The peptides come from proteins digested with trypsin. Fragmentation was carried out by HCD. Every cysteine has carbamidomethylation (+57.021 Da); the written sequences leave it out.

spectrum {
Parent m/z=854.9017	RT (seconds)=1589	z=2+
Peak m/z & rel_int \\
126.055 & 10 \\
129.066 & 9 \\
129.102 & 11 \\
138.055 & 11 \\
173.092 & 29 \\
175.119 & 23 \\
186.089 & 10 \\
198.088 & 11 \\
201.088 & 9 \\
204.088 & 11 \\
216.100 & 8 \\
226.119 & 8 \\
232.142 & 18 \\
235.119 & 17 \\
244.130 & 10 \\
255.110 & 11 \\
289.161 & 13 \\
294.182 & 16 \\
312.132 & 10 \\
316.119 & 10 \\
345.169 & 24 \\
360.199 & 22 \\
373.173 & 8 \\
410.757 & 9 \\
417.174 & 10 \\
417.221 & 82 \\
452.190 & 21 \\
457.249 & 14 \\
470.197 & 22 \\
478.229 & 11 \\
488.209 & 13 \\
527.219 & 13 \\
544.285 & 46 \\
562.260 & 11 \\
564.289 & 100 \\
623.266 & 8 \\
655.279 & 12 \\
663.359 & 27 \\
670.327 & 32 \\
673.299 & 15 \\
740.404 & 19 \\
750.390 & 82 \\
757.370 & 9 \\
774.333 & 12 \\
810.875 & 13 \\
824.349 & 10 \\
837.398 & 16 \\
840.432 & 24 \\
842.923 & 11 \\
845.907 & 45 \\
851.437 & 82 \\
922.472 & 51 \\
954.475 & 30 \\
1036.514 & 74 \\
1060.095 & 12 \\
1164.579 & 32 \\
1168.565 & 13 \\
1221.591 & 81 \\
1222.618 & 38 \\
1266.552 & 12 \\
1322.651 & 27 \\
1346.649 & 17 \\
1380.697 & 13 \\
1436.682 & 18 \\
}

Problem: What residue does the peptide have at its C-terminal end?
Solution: Arginine [R].

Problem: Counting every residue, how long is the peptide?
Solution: The peptide has 20 residues.

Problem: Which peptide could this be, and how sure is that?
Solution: AGGSGGTGQNATSVFGGAGR
Certainty: 90%

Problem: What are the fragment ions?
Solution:
b2 129.066
int. AT 173.092
y1 175.119
b3 186.089
int. GGT-18 198.088
int. GGT 216.100
y2 232.142
b4-18 255.110
b5-18 312.132
y4 360.199
y5 417.221
b7-18 470.197
b7 488.209
b8-18 527.219
y6 564.289
b9-18 655.279
y7 663.359
b9 673.299
y8 750.390
y19-17(2+) 810.875
prec-18(2+) 845.907
y9 851.437
y10 922.472
y11 1036.514
y12 1164.579
y13 1221.591
y14 1322.651
y16 1436.682

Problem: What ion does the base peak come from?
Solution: You are looking at y6 at m/z 564.289, which corresponds to the last 6 residues (FGGAGR), charge 1+.

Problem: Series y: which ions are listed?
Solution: y1, y2, y4, y5, y6, y7, y8, y9, y10, y11, y12, y13, y14 and y16.

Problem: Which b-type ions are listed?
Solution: b2, b3, b7 and b9.

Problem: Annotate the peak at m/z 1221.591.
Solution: The ion observed at m/z 1221.591 is y13. It represents the last 13 residues (GQNATSVFGGAGR), charge 1+.